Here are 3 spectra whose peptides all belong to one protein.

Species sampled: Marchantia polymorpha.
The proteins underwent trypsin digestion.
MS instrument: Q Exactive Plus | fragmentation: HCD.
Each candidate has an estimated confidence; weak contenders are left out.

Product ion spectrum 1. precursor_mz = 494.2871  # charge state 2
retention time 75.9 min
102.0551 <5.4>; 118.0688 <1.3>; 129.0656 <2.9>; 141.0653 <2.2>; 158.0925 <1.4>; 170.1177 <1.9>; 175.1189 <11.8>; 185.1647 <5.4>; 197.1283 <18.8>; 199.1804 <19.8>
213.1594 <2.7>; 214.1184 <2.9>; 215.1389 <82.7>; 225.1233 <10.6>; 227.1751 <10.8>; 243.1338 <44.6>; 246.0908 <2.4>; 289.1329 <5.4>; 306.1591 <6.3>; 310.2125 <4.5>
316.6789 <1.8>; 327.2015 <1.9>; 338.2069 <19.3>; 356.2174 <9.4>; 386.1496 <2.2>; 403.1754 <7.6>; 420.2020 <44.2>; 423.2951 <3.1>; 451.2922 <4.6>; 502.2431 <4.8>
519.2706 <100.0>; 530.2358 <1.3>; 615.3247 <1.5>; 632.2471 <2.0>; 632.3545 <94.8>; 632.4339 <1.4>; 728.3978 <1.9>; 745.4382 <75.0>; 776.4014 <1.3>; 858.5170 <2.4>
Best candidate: ELLLVNMR
Match confidence: 99%
Runners-up: none in contention
Marked peaks: y1 = 175.1189 | y2 = 306.1591 | y3 = 420.2020 | y4 = 519.2706 | y5 = 632.3545 | y5++ = 316.6789 | y6 = 745.4382 | y7 = 858.5170 | b2 = 243.1338 | b3 = 356.2174 | y1-NH3 = 158.0925 | y2-NH3 = 289.1329 | y3-NH3 = 403.1754 | y4-NH3 = 502.2431 | y5-NH3 = 615.3247 | b2-H2O = 225.1233 | b3-H2O = 338.2069 | b4-H2O = 451.2922 | a1 = 102.0551 | a2 = 215.1389 | internal-LV-CO = 185.1647 | internal-LL-CO = 199.1804 | internal-LV = 213.1594 | internal-VN = 214.1184 | internal-LL = 227.1751 | internal-NM = 246.0908 | internal-LVN = 327.2015

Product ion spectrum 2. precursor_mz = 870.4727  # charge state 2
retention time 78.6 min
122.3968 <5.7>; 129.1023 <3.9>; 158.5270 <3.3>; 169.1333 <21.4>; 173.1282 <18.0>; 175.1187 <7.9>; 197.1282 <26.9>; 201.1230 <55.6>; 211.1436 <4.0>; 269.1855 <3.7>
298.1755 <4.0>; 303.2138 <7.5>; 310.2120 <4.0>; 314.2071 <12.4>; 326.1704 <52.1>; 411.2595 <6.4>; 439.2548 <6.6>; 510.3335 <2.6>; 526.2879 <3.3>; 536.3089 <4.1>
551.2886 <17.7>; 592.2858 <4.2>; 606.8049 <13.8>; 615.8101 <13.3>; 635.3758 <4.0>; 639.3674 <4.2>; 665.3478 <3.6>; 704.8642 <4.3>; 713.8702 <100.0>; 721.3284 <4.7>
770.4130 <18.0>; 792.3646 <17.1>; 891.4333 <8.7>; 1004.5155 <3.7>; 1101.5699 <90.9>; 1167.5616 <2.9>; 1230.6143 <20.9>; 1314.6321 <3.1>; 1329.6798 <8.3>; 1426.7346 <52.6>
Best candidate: SLLPVEPLVAEC(+57.02)EKR
Match confidence: 99%
Runners-up: none in contention
Marked peaks: y1 = 175.1187 | y2 = 303.2138 | y4 = 592.2858 | y5 = 721.3284 | y6 = 792.3646 | y7 = 891.4333 | y8 = 1004.5155 | y9 = 1101.5699 | y9++ = 551.2886 | y10 = 1230.6143 | y10++ = 615.8101 | y11 = 1329.6798 | y11++ = 665.3478 | y12 = 1426.7346 | y12++ = 713.8702 | y13++ = 770.4130 | b2 = 201.1230 | b3 = 314.2071 | b4 = 411.2595 | b6 = 639.3674 | y10-H2O++ = 606.8049 | y12-H2O++ = 704.8642 | a2 = 173.1282 | internal-PV-CO = 169.1333 | internal-PV = 197.1282 | internal-LP = 211.1436 | internal-LPV = 310.2120 | internal-PVE = 326.1704 | internal-LPVE = 439.2548 | internal-PVEPL = 536.3089 | internal-PVEPLV = 635.3758

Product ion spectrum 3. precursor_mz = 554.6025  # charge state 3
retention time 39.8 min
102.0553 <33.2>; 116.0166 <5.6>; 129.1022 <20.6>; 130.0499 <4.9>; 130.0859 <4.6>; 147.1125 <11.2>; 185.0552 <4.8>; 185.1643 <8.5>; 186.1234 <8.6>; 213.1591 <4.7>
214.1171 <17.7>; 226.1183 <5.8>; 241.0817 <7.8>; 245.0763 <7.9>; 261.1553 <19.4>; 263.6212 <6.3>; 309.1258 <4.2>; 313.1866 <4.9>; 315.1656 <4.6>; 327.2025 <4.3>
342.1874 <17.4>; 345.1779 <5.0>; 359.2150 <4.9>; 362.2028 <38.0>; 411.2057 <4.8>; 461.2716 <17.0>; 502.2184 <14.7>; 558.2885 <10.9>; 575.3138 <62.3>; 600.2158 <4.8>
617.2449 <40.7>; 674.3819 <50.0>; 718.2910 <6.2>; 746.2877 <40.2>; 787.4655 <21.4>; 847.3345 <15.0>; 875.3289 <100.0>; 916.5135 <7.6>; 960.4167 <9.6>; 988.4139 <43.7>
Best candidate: RGQC(+57.02)DEELVNVTNK
Match confidence: 99%
Runners-up: none in contention
Marked peaks: y1 = 147.1125 | y2 = 261.1553 | y3 = 362.2028 | y4 = 461.2716 | y5 = 575.3138 | y6 = 674.3819 | y7 = 787.4655 | y8 = 916.5135 | b3 = 342.1874 | b4 = 502.2184 | b5 = 617.2449 | b5++ = 309.1258 | b6 = 746.2877 | b7 = 875.3289 | b8 = 988.4139 | y1-H2O = 129.1022 | y1-NH3 = 130.0859 | y3-NH3 = 345.1779 | y5-NH3 = 558.2885 | b5-NH3 = 600.2158 | a6 = 718.2910 | a7 = 847.3345 | a8 = 960.4167 | internal-LV-CO = 185.1643 | internal-VN-CO = 186.1234 | internal-LV = 213.1591 | internal-VN = 214.1171 | internal-DE = 245.0763 | internal-VNV = 313.1866 | internal-NVT = 315.1656 | internal-LVN = 327.2025 | immonium E = 102.0553

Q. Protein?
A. Clathrin heavy chain (AXG93_2402s1260, A0A176VTJ1).